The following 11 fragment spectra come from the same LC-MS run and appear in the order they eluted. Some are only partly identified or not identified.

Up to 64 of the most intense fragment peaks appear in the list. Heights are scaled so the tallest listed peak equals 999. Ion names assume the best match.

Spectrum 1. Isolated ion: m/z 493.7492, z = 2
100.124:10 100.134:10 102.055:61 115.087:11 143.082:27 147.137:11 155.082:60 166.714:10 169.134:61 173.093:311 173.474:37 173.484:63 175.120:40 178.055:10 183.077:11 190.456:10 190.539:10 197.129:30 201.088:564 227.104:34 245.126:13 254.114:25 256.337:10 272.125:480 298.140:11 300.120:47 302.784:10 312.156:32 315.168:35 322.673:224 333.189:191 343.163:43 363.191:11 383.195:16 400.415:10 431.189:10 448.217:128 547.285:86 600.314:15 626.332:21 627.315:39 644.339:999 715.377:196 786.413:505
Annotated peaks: 175.12 is y1, 333.19 is y3, 448.22 is y4, 547.29 is y5, 644.34 is y6, 322.67 is y6++, 715.38 is y7, 786.41 is y8, 201.09 is b2, 272.13 is b3, 343.16 is b4, 245.13 is y2-NH3, 431.19 is y4-NH3, 626.33 is y6-H2O, 627.32 is y6-NH3, 183.08 is b2-H2O, 254.11 is b3-H2O, 173.09 is a2, 315.17 is a4, 115.09 is internal-AA-CO, 143.08 is internal-AA, 169.13 is internal-PV-CO, 197.13 is internal-PV, 312.16 is internal-PVD, 383.20 is internal-APVD, 102.06 is immonium E
Top hit: AEAAPVDASR - 0.99

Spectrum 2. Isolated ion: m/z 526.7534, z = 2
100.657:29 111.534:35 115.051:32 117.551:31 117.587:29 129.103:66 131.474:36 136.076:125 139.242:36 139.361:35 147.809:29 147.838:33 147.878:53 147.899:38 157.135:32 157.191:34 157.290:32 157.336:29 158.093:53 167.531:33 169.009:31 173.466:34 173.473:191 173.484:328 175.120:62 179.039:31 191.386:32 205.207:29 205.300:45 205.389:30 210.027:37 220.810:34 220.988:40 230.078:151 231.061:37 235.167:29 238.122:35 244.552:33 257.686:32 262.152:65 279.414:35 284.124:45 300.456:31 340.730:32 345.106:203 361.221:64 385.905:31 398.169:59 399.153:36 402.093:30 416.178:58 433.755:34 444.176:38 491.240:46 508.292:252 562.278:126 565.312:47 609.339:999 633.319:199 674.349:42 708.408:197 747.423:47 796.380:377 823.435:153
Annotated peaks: 175.12 is y1, 262.15 is y2, 361.22 is y3, 508.29 is y4, 609.34 is y5, 708.41 is y6, 823.44 is y7, 115.05 is b2, 230.08 is b3, 345.11 is b4, 444.18 is b5, 158.09 is y1-NH3, 416.18 is a5, 231.06 is internal-DD
Top hit: GGDDVTFVSR - 0.99

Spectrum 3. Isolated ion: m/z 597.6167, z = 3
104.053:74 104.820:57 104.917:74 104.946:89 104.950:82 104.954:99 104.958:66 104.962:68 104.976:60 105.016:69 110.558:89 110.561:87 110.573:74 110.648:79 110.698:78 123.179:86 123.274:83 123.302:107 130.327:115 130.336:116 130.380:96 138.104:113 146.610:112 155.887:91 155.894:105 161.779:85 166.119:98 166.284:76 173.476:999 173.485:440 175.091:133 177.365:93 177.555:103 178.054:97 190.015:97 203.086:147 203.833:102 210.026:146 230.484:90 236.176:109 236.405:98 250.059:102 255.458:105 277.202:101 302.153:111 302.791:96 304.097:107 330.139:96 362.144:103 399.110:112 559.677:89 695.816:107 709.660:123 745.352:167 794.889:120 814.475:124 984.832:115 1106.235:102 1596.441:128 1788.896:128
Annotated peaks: 695.82 is y12++, 745.35 is y13++, 794.89 is y14++, 203.09 is b2, 302.15 is b3, 175.09 is a2, 104.05 is immonium M
Top hit: MAVVEGDLQTDN(deam)DARR - 0.45; MAVVEGDLQ(deam)TDNDARR - 0.10
The site of the modification is ambiguous.

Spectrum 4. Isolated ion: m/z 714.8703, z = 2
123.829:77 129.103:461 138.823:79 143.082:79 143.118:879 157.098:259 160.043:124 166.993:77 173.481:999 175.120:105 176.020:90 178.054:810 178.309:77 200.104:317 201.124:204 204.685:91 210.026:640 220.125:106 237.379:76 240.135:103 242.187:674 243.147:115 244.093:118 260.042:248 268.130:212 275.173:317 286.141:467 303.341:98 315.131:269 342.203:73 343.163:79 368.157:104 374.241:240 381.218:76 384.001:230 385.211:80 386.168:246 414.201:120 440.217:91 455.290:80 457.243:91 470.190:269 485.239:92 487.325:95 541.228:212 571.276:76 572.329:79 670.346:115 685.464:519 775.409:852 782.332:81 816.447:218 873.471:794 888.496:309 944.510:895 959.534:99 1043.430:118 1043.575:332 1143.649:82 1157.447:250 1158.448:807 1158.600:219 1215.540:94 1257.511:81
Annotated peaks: none made
Top hit: not identified

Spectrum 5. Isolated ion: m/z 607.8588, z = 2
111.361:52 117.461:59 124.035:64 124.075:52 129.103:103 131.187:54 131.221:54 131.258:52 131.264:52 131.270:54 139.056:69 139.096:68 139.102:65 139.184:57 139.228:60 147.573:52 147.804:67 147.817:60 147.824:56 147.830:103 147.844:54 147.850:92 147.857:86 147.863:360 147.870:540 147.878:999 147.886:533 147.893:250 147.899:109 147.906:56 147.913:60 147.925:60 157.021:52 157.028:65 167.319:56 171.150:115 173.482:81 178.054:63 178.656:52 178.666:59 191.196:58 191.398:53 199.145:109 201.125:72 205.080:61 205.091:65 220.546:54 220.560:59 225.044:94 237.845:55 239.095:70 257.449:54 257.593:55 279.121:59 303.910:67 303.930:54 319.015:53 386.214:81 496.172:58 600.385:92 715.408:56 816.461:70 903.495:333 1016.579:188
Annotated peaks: 600.39 is y6, 715.41 is y7, 816.46 is y8, 903.50 is y9, 1016.58 is y10, 199.15 is b2, 171.15 is a2
Top hit: VVISTN(deam)IVGGVR - 0.85

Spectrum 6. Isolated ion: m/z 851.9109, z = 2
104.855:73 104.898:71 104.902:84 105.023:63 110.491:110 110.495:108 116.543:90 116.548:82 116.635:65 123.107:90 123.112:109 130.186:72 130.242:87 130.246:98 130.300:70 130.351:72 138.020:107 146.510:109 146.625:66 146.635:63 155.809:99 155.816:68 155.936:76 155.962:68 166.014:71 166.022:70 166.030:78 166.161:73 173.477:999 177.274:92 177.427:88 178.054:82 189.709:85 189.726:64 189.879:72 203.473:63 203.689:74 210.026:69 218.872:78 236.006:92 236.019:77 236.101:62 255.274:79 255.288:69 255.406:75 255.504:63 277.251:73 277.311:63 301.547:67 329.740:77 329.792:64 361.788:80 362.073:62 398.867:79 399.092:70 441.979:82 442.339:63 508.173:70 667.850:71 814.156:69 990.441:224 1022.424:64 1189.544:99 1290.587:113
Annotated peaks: 990.44 is y8, 1189.54 is y10, 1290.59 is y11
Top hit: GLIETAQN(deam)EVDDIER - 0.50

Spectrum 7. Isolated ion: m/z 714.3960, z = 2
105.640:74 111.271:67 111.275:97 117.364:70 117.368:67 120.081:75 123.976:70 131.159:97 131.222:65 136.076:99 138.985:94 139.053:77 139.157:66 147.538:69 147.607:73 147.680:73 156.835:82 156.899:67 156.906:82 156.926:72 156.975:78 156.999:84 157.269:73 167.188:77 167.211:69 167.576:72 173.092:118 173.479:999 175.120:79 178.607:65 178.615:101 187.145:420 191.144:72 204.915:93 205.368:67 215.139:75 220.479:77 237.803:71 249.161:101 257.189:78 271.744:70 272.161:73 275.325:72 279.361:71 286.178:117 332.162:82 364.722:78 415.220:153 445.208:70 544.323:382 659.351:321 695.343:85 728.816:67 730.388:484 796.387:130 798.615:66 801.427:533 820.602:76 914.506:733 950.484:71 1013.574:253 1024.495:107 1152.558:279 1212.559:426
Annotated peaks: 175.12 is y1, 544.32 is y5, 659.35 is y6, 730.39 is y7, 801.43 is y8, 914.51 is y9, 1013.57 is y10, 173.09 is b2, 286.18 is b3, 415.22 is b4
Top hit: TALEVLAAN(deam)GVNVR - 0.99

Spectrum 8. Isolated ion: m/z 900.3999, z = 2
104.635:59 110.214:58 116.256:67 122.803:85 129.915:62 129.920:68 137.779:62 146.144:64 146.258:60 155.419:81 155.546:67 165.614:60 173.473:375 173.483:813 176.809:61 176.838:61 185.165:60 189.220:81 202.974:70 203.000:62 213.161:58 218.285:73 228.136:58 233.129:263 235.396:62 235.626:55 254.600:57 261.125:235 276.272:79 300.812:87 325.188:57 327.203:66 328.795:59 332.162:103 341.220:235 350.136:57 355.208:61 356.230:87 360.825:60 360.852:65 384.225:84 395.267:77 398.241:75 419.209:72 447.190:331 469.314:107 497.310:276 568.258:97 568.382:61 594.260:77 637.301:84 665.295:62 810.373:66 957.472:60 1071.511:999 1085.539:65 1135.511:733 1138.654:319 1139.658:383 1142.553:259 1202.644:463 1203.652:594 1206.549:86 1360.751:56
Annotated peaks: 419.21 is y3, 1135.51 is y10, 568.26 is y10++, 1206.55 is y11, 261.13 is b2, 332.16 is b3, 447.19 is b4, 594.26 is b5, 665.30 is b6, 355.21 is y3-CH4SO, 1071.51 is y10-CH4SO, 1142.55 is y11-CH4SO, 233.13 is a2, 637.30 is a6, 350.14 is internal-YAD
Top hit: PYADFAPMGGTC(cam)IPM(ox)R - 0.70; PYADFAPM(ox)GGTC(cam)IPMR - 0.10
The site of the modification is ambiguous.

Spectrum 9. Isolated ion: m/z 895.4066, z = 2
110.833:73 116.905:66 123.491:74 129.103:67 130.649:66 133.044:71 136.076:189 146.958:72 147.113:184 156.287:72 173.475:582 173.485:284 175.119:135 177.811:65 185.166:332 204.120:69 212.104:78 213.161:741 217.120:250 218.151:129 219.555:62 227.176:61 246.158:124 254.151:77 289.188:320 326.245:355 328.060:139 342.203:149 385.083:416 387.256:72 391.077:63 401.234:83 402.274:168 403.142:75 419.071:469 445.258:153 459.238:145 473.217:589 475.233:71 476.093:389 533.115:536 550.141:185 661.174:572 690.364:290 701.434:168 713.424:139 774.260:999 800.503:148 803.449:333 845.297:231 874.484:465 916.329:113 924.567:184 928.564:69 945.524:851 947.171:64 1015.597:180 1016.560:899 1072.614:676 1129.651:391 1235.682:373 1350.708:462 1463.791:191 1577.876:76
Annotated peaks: 147.11 is y1, 218.15 is y2, 289.19 is y3, 402.27 is y4, 690.36 is y6, 803.45 is y7, 874.48 is y8, 945.52 is y9, 1016.56 is y10, 1129.65 is y11, 419.07 is b3, 476.09 is b4, 533.12 is b5, 661.17 is b6, 774.26 is b7, 845.30 is b8, 916.33 is b9, 129.10 is y1-H2O, 391.08 is a3, 403.14 is internal-C(cam)GGQ, 473.22 is internal-ALC(cam)Q, 133.04 is immonium C(cam)
Top hit: C(pyrocam)DC(cam)GGQLAAALC(cam)QIAAK - 0.75

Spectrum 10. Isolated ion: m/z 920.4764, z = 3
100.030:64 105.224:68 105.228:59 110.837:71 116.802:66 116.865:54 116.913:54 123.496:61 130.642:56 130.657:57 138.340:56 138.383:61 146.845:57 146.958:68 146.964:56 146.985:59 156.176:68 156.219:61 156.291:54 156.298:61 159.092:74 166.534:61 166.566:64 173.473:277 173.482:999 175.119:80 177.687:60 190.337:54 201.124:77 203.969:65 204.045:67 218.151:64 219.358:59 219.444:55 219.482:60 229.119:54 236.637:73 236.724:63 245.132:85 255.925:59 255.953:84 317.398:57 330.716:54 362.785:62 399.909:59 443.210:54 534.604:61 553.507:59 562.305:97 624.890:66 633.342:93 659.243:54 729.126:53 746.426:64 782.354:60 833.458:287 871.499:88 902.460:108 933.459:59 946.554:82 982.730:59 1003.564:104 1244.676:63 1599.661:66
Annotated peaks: 218.15 is y2, 562.31 is y5, 633.34 is y6, 746.43 is y7, 833.46 is y8, 1003.56 is y10, 871.50 is b9, 201.12 is y2-NH3
Top hit: TLAGQSLVTPVDLDTDEGLSLAC(cam)ALAK via the M+1 peak - 0.90

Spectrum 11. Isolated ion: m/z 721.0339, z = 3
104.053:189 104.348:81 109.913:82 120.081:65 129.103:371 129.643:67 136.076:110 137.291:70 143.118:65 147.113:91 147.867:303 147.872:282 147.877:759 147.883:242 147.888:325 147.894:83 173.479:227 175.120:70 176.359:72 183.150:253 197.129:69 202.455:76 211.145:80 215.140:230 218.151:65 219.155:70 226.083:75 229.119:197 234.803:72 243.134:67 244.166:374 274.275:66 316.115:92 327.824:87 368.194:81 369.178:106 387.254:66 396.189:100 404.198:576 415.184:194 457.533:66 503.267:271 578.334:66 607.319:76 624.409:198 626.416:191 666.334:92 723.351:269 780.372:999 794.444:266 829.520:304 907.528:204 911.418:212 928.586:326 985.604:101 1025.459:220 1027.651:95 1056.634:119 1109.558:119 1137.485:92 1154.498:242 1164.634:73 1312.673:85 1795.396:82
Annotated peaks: 147.11 is y1, 244.17 is y2, 404.20 is y3, 503.27 is y4, 666.33 is y5, 723.35 is y6, 780.37 is y7, 911.42 is y8, 1025.46 is y9, 1154.50 is y10, 243.13 is b2, 794.44 is b8, 907.53 is b9, 129.10 is y1-H2O, 396.19 is b4-H2O, 215.14 is a2, 183.15 is internal-PI-CO, 211.15 is internal-PI, 229.12 is internal-VE, 104.05 is immonium M, 136.08 is immonium Y
Top hit: ELGNPILGIVENMGGYVC(cam)PK via the M+1 peak - 0.99

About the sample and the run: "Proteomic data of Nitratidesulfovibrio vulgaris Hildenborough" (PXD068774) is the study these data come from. The sample was prepared from Nitratidesulfovibrio vulgaris str. Hildenborough. Recorded for this sample: strain: Hildenborough DSM 644; material: whole cell pellet; treatment: no sulfamethoxazole; dose: 0 µM; medium: hydrogen, acetate, sulfate; time: day 31, late stationary phase; extract: tryptic digest of crude extract. Peptides were generated by digestion with trypsin. These are HCD spectra acquired on Orbitrap Fusion.